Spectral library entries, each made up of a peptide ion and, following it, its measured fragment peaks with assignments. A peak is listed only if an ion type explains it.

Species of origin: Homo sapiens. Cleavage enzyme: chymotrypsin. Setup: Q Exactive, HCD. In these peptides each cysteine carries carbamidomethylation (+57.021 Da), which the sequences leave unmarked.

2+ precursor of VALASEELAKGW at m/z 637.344
pico m/z 143.118, int. 42 = a2+
pico m/z 159.092, int. 11 = immonium W
pico m/z 171.113, int. 100 = b2+
pico m/z 205.097, int. 20 = y1+
pico m/z 256.166, int. 9 = ALA internal
pico m/z 262.119, int. 22 = y2+
pico m/z 284.197, int. 64 = b3+
pico m/z 346.125, int. 13 = SEE internal
pico m/z 355.234, int. 11 = b4+
pico m/z 390.213, int. 57 = y3+
pico m/z 459.207, int. 10 = SEEL internal
pico m/z 461.251, int. 32 = y4+
pico m/z 574.335, int. 19 = y5+
pico m/z 703.379, int. 22 = y6+
pico m/z 832.421, int. 15 = y7+
pico m/z 919.451, int. 60 = y8+
pico m/z 972.481, int. 8 = y9-H2O+
pico m/z 990.488, int. 42 = y9+
pico m/z 1103.566, int. 21 = y10+
Estimated probability: 99%

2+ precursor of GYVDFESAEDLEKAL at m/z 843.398
pico m/z 120.081, int. 23 = immonium F
pico m/z 132.102, int. 7 = y1+
pico m/z 136.076, int. 29 = immonium Y
pico m/z 193.097, int. 84 = a2+
pico m/z 203.139, int. 8 = y2+
pico m/z 215.103, int. 8 = VD internal
pico m/z 221.092, int. 100 = b2+
pico m/z 240.134, int. 15 = EK-H2O internal
pico m/z 258.145, int. 6 = EK internal
pico m/z 263.138, int. 9 = YV internal
pico m/z 277.118, int. 11 = FE internal
pico m/z 320.160, int. 17 = b3+
pico m/z 331.234, int. 38 = y3+
pico m/z 403.145, int. 6 = SAED internal
pico m/z 435.185, int. 19 = b4+
pico m/z 460.276, int. 17 = y4+
pico m/z 554.261, int. 7 = a5+
pico m/z 573.358, int. 7 = y5+
pico m/z 582.256, int. 7 = b5+
pico m/z 688.384, int. 9 = y6+
pico m/z 817.432, int. 10 = y7+
pico m/z 888.467, int. 13 = y8+
pico m/z 975.496, int. 36 = y9+
pico m/z 1086.531, int. 8 = y10-H2O+
pico m/z 1104.543, int. 34 = y10+
pico m/z 1251.612, int. 18 = y11+
pico m/z 1349.622, int. 6 = y12-NH3+
pico m/z 1366.639, int. 50 = y12+
pico m/z 1465.694, int. 15 = y13+
Estimated probability: 99%